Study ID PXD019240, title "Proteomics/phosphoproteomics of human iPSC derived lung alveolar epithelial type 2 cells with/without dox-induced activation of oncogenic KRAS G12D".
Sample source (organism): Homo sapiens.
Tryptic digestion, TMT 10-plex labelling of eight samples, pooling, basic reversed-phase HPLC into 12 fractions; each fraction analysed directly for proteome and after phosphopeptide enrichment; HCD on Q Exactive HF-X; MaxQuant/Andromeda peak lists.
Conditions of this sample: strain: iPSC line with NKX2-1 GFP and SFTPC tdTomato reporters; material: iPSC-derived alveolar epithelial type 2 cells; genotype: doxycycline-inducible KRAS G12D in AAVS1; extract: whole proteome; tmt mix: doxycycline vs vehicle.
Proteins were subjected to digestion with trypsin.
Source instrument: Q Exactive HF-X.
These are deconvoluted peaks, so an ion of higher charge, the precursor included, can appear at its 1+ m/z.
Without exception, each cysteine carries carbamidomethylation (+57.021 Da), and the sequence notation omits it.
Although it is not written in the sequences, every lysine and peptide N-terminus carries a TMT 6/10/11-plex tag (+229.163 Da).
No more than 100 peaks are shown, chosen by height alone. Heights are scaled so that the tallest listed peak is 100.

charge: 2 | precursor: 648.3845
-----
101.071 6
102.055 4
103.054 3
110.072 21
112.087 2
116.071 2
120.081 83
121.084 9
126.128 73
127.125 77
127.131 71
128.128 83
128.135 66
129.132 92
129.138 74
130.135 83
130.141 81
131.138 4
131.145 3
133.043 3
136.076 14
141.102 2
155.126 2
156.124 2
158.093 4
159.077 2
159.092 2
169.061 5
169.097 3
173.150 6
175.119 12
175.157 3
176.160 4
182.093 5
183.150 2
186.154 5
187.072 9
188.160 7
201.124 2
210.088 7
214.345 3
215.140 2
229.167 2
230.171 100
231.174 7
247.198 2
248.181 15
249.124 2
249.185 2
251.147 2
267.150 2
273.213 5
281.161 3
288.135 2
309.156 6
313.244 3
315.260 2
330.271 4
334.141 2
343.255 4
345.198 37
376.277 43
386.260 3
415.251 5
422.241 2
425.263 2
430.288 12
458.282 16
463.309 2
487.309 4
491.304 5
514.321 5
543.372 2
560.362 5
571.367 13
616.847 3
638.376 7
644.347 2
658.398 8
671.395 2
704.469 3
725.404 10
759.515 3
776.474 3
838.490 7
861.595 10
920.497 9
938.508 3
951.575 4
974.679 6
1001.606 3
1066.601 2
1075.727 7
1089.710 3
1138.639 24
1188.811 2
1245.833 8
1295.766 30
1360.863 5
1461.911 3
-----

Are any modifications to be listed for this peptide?
No, there is none to report.

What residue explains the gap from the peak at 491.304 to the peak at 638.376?
The match is phenylalanine (F): gap 147.072, residue mass 147.068.

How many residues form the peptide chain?
Residues: 7.

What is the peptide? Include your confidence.
DILSFDK (very strong, 99%)

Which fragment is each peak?
230.171 (cleaved tag), 129.132 (reporter ion), 128.128 (reporter ion), 130.135 (reporter ion), 120.081 (immonium F), 130.141 (reporter ion), 127.125 (reporter ion), 129.138 (reporter ion), 126.128 (reporter ion), 127.131 (reporter ion), 128.135 (reporter ion), 376.277 (y1+), 345.198 (b1+), 1295.766 (prec+), 458.282 (b2+), 571.367 (b3+), 430.288 (a2+), 725.404 (y4+), 920.497 (b6+), 121.084 (immonium F iso1), 658.398 (b4+), 638.376 (y3+), 231.174 (cleaved tag iso1), 838.490 (y5+), 491.304 (y2+), 131.138 (reporter ion), 951.575 (y6+), 131.145 (reporter ion), 543.372 (a3+)